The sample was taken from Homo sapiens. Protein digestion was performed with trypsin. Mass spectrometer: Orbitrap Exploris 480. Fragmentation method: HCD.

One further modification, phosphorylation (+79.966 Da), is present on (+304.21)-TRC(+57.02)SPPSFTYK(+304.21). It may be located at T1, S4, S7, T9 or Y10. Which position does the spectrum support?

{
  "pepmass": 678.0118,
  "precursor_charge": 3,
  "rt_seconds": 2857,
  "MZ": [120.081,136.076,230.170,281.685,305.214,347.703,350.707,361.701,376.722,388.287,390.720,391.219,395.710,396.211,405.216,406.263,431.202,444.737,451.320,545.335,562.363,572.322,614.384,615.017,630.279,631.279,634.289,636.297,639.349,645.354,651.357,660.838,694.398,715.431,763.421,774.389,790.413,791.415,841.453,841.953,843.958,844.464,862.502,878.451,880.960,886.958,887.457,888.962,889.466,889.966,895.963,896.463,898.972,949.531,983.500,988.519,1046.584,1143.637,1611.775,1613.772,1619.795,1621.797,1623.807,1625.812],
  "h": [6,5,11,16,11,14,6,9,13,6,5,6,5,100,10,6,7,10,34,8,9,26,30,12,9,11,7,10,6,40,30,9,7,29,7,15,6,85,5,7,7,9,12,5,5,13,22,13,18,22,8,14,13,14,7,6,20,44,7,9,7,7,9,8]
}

With the modification on S4 there is a fit to b2^2+ at 281.685, b3^2+ at 361.701 and b2 at 562.363; with it on T1 there is not. The observation of y7^2+ at 572.322, y6 at 1046.584 and y7 at 1143.637 is consistent with S4 and inconsistent with S7. Judged by y7^2+ at 572.322, y3 at 715.431 and y7 at 1143.637, the fit is to S4 and not to T9. So it is S4: (+304.21)-TRC(+57.02)S(+79.97)PPSFTYK(+304.21).

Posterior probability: 0.99
Annotated peaks: y1 (451.320), y2 (614.384), y3 (715.431), y4 (862.502), y5 (949.531), y6 (1046.584), y7 (1143.637), y7^2+ (572.322), b1 (406.263), b2 (562.363), b2^2+ (281.685), b3^2+ (361.701), b2-NH3 (545.335), b4-H3PO4 (791.415), b4-H3PO4^2+ (396.211), b5-H3PO4^2+ (444.737), b9-H3PO4^2+ (660.838), a3 (694.398), prec-H3PO4^3+ (645.354), imm F (120.081), imm Y (136.076), whole tag (305.214)